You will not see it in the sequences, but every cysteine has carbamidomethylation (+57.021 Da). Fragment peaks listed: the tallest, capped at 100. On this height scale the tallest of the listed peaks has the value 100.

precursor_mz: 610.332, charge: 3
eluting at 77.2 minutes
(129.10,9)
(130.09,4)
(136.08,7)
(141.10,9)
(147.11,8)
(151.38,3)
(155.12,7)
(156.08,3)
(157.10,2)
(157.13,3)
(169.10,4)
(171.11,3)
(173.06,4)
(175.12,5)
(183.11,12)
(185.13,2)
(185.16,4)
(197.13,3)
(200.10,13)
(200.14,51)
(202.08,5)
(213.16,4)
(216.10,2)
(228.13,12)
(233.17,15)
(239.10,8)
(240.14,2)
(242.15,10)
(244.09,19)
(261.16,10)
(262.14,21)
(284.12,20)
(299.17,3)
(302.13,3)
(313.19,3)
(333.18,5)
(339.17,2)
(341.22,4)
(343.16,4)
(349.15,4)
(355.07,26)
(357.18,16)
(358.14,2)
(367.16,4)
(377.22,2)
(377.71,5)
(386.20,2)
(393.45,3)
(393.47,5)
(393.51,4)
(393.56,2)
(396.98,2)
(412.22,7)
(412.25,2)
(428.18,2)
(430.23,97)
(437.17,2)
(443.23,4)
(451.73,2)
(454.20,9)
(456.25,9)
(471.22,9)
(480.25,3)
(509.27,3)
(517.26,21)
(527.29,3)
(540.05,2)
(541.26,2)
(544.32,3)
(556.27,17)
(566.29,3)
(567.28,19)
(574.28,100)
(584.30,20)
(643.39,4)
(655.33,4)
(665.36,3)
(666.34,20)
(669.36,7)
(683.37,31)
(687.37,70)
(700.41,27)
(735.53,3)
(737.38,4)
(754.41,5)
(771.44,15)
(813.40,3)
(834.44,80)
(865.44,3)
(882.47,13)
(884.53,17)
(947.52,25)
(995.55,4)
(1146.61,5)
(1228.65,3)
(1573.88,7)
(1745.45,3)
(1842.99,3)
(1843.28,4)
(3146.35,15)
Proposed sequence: NIDGALVAQIFLGSPADK
Chance of being right: 99%
Competing matches: nothing close
PTMs: none | Monoisotopic mass: 1827.9731 Da | Protein: Do family serine endopeptidase (FUT82_02860, A0A0B7GXS8) | Position in protein: 324-341 | Residues whose order the peaks leave open: N1-I2, G4-A5
Peak annotations:
ion	m/z
y(1)+	147.11
y(2)+	262.14
y(3)+	333.18
y(4)+	430.23
y(5)+	517.26
y(6)+	574.28
y(7)+	687.37
y(8)+	834.44
y(9)+	947.52
y(11)+	1146.61
b(2)+	228.13
b(3)+	343.16
b(5)+	471.22
b(6)+	584.30
b(7)+	683.37
b(8)+	754.41
b(9)+	882.47
b(10)+	995.55
y(1)-H2O+	129.10
y(1)-NH3+	130.09
y(4)-H2O+	412.22
y(6)-H2O+	556.27
y(7)-H2O+	669.36
y(12)-NH3+	1228.65
b(5)-NH3+	454.20
b(6)-H2O+	566.29
b(6)-NH3+	567.28
b(7)-H2O+	665.36
b(7)-NH3+	666.34
b(8)-NH3+	737.38
b(9)-NH3+	865.44
a(2)+	200.14
a(5)+	443.23
internal PA-CO	141.10
internal AL-CO	157.13
internal PA	169.10
internal VA	171.11
internal DG	173.06
internal AL	185.13
internal LV-CO	185.16
internal AQ	200.10
internal LV	213.16
internal IF-CO	233.17
internal QI	242.15
internal DGA	244.09
internal IF	261.16
internal PAD	284.12
internal VAQ	299.17
internal AQI	313.19
internal GALV	341.22
internal IDGA	357.18
internal LVAQ	412.25

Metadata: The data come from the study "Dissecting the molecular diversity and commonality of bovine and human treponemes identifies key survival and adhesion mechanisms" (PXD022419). Peptides were generated by digestion with trypsin. MS instrument: Q Exactive.